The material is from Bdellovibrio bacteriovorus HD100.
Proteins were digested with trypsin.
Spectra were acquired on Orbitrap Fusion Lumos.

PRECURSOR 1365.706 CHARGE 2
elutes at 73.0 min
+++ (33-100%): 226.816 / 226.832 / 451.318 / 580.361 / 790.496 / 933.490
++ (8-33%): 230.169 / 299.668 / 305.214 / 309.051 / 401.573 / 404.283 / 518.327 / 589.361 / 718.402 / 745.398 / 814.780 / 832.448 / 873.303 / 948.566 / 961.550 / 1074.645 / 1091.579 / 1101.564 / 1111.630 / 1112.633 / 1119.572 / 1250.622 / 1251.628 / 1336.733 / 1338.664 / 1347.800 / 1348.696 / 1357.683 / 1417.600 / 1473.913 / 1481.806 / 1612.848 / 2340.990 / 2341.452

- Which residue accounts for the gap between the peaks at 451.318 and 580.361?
  The gap equals 129.043 and corresponds to glutamate (E), which has a residue mass of 129.043.

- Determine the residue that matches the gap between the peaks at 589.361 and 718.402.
  The separation is 129.041, consistent with glutamate (E) at residue mass 129.043.

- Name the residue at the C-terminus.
  Lysine (K)

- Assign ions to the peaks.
  y1 451.32
y2 580.36
y4 790.50
y6 948.57
y7 1111.63
y9 1336.73
b1 404.28
b2 518.33
b3 589.36
b4 718.40
b5 832.45
b6 933.49
b7 1119.57
b8 1250.62
b7-H2O 1101.56
a7 1091.58
cleaved tag 305.21
b8 M+1 1251.63

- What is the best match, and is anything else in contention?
  (tmtpro)-VNAENTWMSGPQYGTPIEK(tmtpro)
ID confidence: firm
Not ruled out: none found

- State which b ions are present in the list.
  b1, b2, b3, b4, b5, b6, b7 and b8.